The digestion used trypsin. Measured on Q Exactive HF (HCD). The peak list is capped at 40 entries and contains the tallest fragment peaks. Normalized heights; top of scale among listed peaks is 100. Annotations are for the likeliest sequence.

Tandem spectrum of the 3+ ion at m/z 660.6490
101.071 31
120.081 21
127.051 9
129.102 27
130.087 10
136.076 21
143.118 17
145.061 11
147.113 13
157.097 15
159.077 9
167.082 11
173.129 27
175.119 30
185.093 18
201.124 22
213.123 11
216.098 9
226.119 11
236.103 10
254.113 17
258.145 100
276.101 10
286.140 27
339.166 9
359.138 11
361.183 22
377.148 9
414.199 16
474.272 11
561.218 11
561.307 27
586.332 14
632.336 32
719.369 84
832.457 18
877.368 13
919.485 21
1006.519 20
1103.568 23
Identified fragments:
y1 +R: 175.119
y3 +GE: 361.183
y4 +L: 474.272
y5 +S: 561.307
y6 +A: 632.336
y7 +S: 719.369
y8 +L: 832.457
y9 +S: 919.485
y10 +S: 1006.519
y11 +P: 1103.568
b2 +[Carbamidomethyl]-DI: 286.140
b3 +Q: 414.199
b7: 877.368
a1: 145.061
a2: 258.145
SP-28 internal: 157.097
SA internal: 159.077
SP-18 internal: 167.082
SL-28 internal: 173.129
SP internal: 185.093
SL internal: 201.124
QS internal: 216.098
QM[Oxidation] internal: 276.101
QM[Oxidation]T-18 internal: 359.138
QM[Oxidation]T internal: 377.148
immonium Q: 101.071
Hits:
* [Carbamidomethyl]-DIQM[Oxidation]TQSPSSLSASLGER (favoured)
* D[Carbamidomethyl]IQM[Oxidation]TQSPSSLSASLGER (outside chance)
The doubt is over which residue is modified.
Observed mass: 1978.925 Da